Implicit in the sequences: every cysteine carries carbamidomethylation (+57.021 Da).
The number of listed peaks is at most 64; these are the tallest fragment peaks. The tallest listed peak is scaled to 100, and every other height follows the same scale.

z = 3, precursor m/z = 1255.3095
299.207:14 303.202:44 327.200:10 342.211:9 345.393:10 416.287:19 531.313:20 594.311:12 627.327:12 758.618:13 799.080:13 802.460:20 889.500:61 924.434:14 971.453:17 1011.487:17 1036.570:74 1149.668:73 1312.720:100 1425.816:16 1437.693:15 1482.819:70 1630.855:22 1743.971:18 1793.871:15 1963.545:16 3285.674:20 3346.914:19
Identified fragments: y3 +GVK 303.20; y4 +L 416.29; y5 +D 531.31; y8 +SAL 802.46; y9 +S 889.50; y10 +F 1036.57; y11 +L 1149.67; y12 +Y 1312.72; y13 +L 1425.82; y14 +G 1482.82; b4 327.20; b10 971.45; a4 299.21
Leading candidate: VGGIVANMNDLSTYMVENLLM[Oxidation]GLYLFSSALDLGVK [0.80]; or VGGIVANMNDLSTYM[Oxidation]VENLLMGLYLFSSALDLGVK [0.10]
Precursor neutral mass: 3762.907 Da

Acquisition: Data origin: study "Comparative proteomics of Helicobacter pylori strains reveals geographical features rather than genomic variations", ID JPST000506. Conditions of this sample: organism: Helicobacter pylori. The sample was digested using trypsin.